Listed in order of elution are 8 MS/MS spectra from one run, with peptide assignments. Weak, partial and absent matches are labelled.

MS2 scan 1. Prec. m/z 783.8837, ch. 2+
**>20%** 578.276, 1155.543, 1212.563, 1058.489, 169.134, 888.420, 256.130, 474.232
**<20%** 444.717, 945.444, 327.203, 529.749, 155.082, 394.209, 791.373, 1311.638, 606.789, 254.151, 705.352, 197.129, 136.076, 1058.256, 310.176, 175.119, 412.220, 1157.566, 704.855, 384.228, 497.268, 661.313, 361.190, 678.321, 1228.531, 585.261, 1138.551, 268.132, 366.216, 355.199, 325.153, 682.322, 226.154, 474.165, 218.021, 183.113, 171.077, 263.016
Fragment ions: y1 (175.119); y3 (361.190); y4 (474.232); y6 (678.321); y7 (791.373); y8 (888.420); y8 2+ (444.717); y9 (945.444); y10 (1058.489); y10 2+ (529.749); y11 (1155.543); y11 2+ (578.276); y12 (1212.563); y12 2+ (606.789); y13 (1311.638); y14 2+ (704.855); b3 (256.130); b4 (355.199); b5 (412.220); b5-H2O (394.209); a4 (327.203); a5 (384.228); int(GP) (155.082); int(PV-CO) (169.134); int(P[+15.9949]G) (171.077); int(PV) (197.129); int(GPV) (254.151); int(GPP[+15.9949]) (268.132); int(GPP[+15.9949]G) (325.153); y14 2+ M+1 (705.352)
Top candidate: TGPVGPP[+15.9949]GPP[+15.9949]GFP[+15.9949]GER (likely, 75%)

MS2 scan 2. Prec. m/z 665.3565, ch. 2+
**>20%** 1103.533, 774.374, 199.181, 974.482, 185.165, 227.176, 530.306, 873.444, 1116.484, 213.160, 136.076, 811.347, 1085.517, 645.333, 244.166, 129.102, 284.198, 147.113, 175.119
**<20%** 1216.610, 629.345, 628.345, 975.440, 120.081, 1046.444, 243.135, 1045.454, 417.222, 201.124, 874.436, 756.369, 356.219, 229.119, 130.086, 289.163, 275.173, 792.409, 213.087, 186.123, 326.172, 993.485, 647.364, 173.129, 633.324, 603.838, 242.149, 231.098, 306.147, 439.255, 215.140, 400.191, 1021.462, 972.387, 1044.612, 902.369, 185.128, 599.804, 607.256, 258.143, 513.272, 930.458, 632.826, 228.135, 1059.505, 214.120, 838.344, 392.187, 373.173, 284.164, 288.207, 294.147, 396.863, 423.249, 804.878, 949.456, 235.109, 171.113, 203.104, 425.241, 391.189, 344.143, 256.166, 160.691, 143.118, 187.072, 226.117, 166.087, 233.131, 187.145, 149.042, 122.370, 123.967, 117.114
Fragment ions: y1 (175.119); y2 (289.163); y3 (417.222); y4 (530.306); y5 (645.333); y6 (774.374); y7 (873.444); y9 (1103.533); y10 (1216.610); b2 (227.176); b3 (356.219); y3-NH3 (400.191); y6-H2O (756.369); y9-H2O (1085.517); y10-H2O 2+ (599.804); b4-H2O (439.255); a2 (199.181); int(TV-CO) (173.129); int(TV) (201.124); int(ET-CO) (203.104); int(ET-H2O) (213.087); int(LE-CO) (215.140); int(VE) (229.119); int(ET) (231.098); int(IQ) (242.149); int(LE) (243.135); int(VED) (344.143)
Top candidate: ILETVEDIQNR (near certain, 99%)

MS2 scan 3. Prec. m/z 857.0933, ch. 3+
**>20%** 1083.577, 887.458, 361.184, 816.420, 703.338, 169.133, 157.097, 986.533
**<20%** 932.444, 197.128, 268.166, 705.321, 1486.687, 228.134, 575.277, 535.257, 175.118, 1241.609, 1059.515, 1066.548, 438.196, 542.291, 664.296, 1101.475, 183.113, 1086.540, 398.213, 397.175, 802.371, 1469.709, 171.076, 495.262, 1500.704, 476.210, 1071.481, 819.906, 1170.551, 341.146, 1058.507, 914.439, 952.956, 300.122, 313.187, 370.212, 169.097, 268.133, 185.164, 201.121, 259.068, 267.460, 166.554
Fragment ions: y1 (175.118); y3 (361.184); y4 (476.210); y5 (575.277); y6 (703.338); y7 (816.420); y8 (887.458); y9 (986.533); y10 (1083.577); y10 2+ (542.291); y19 2+ (952.956); y22 2+ (1086.540); b2 (157.097); b3 (228.134); b6 (495.262); b11 (932.444); b17 (1486.687); y10-NH3 (1066.548); b11-H2O (914.439); int(AP) (169.097); int(PV-CO) (169.133); int(P[+15.9949]G) (171.076); int(PV) (197.128); int(APV) (268.166); int(AIQ) (313.187); int(P[+15.9949]GPP[+15.9949]G) (438.196)
Top candidate: VGAP[+15.9949]GPP[+15.9949]GPP[+15.9949]GPP[+15.9949]GESAPVAIQVDGER (toss-up, 55%)

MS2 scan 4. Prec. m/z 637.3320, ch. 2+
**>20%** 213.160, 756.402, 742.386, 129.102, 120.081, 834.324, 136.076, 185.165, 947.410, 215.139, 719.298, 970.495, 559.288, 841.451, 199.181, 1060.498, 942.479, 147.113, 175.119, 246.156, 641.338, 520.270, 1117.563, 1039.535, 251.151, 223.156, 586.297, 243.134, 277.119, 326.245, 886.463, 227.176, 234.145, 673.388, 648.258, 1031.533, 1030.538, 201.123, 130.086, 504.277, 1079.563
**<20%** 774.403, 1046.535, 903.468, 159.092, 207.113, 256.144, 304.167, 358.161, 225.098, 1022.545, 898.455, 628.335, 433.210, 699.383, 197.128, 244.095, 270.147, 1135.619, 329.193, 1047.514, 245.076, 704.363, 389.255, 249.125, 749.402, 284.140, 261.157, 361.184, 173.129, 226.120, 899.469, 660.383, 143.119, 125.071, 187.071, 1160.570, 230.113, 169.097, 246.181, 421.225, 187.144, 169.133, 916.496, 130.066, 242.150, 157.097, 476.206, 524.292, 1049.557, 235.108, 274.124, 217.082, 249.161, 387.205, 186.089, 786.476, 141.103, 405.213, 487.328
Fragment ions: y1 (175.119); y2 (246.156); y3 (361.184); y8 (916.496); y9 (1030.538); b2 (243.134); b7 (841.451); b7 2+ (421.225); y8-NH3 (899.469); a2 (215.139); y9 M+1 (1031.533)
Top candidate: LENINKEADAR via the M+1 peak (long shot, 35%)

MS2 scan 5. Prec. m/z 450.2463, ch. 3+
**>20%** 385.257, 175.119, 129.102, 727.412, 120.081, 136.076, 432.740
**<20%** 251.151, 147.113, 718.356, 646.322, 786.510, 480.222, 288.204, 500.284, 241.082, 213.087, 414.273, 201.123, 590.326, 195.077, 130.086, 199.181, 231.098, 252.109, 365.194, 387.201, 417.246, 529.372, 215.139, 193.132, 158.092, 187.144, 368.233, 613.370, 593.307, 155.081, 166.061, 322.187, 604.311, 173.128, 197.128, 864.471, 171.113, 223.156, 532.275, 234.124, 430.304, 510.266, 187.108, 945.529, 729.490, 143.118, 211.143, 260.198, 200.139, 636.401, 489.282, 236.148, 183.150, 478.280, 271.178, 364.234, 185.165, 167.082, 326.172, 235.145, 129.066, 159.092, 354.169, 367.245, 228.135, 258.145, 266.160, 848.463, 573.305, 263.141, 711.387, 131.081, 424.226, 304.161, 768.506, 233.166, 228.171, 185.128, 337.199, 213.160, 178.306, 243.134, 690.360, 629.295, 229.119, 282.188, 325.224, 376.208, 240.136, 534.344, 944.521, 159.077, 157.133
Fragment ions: y1 (175.119); y2 (304.161); y7 2+ (424.226); y8 (944.521); b2 2+ (129.102); b4 2+ (251.151); b6 2+ (364.234); y1-NH3 (158.092); y4-NH3 2+ (252.109); b3-NH3 (387.201); y8 M+1 (945.529)
Top candidate: KKM[+15.9949]PLLTESER via the M+1 peak (toss-up, 45%)

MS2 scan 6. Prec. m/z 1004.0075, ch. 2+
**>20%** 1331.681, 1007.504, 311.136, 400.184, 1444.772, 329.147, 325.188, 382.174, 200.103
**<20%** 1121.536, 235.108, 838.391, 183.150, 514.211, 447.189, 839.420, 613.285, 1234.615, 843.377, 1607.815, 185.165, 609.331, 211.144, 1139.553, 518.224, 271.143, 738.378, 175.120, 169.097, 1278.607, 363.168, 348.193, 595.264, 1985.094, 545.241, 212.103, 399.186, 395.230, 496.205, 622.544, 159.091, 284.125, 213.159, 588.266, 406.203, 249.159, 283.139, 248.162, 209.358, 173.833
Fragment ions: none made
Top candidate: unknown

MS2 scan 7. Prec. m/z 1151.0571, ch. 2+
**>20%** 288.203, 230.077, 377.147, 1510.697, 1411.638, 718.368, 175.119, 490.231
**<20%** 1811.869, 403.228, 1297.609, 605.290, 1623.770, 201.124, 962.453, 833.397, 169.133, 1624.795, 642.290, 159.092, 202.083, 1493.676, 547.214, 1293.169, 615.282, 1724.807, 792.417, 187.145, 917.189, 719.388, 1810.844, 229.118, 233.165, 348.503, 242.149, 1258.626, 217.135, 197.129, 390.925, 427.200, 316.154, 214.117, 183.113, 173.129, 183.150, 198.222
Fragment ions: y1 (175.119); y2 (288.203); y3 (403.228); y14 (1623.770); y15 (1724.807); y16 (1811.869); b2 (230.077); b3 (377.147); b4 (490.231); a2 (202.083); int(IS-CO) (173.129); int(IS-H2O) (183.113); int(IS) (201.124); int(VN) (214.117); int(DI) (229.118)
Top candidate: DNFISTVVNFSTEDISEDIR (very likely, 90%)

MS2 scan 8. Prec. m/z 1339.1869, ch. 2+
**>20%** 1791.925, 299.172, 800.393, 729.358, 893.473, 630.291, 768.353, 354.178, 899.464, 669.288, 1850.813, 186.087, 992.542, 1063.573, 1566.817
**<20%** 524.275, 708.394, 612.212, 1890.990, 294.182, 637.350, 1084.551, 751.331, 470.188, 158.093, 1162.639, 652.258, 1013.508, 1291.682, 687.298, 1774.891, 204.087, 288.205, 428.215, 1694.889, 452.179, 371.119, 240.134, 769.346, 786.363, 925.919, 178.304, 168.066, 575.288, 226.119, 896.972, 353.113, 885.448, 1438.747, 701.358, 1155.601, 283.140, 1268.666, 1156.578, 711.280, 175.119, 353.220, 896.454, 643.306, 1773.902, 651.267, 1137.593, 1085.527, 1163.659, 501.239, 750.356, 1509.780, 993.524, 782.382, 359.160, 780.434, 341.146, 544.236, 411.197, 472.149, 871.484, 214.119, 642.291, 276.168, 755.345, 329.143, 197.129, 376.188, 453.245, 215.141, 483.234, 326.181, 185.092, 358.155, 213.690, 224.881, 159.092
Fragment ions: y2 (294.182); y4 (524.275); y5 (637.350); y6 (708.394); y8 (893.473); y9 (992.542); y10 (1063.573); y11 (1162.639); y12 (1291.682); y13 (1438.747); y14 (1509.780); y15 (1566.817); y17 (1694.889); y18 (1791.925); y18 2+ (896.454); y19 (1890.990); b2 (186.087); b3 (299.172); b4 (428.215); b7 (687.298); b8 (786.363); b9 (885.448); y2-H2O (276.168); y18-H2O (1773.902); y18-NH3 (1774.891); b7-H2O (669.288); b8-H2O (768.353); b8-NH3 (769.346); a2 (158.093); int(VP) (197.129); int(VN) (214.119); int(LT) (215.141); int(PGA) (226.119); int(PGAG) (283.140); int(VVPG) (353.220); int(PGAGA) (354.178); int(FEV) (376.188)
Top candidate: NAIEDGSVVPGAGAFEVAVNAALTEFK via the M+1 peak (near certain, 99%)

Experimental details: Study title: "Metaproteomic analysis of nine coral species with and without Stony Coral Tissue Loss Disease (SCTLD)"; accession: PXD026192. The sample: organism: Pseudodiploria strigosa; material: coral nubbin (tissue with skeleton). The proteins had been digested by trypsin. Instrument | Orbitrap Fusion Lumos.